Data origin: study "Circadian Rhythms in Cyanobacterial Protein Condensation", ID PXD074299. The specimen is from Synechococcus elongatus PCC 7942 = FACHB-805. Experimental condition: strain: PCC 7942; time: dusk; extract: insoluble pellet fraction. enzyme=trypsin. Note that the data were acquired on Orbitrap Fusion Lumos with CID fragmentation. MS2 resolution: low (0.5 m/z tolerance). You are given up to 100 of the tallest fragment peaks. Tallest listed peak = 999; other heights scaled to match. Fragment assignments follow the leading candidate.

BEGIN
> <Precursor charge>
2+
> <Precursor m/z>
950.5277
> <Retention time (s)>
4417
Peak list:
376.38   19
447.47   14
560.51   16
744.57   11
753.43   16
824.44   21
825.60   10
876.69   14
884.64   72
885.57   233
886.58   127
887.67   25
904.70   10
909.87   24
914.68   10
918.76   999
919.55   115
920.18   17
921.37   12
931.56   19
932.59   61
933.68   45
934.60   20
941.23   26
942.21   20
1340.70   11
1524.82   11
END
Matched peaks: [(376.38, "y1+"), (560.51, "y3+"), (744.57, "y5+"), (753.43, "b4+"), (824.44, "b5+"), (1340.70, "b10+"), (1524.82, "b12+"), (825.60, "b5+ isotope")]
Assignment: (tmt)-IC(cam)SYAQGM(ox)ALLAK(tmt)
Estimated confidence: high
Modified residues: a TMT 6/10/11-plex tag on the N-terminus, carbamidomethylation on C2, oxidation on M8 and a TMT 6/10/11-plex tag on K13 | Precursor error: +2.4 ppm | Bond coverage: 5 of 12 | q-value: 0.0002 | Precursor neutral mass: 1899.041 Da | Residues whose order the peaks leave open: I1-Y4, Q6-M8, A9-L10, L11-A12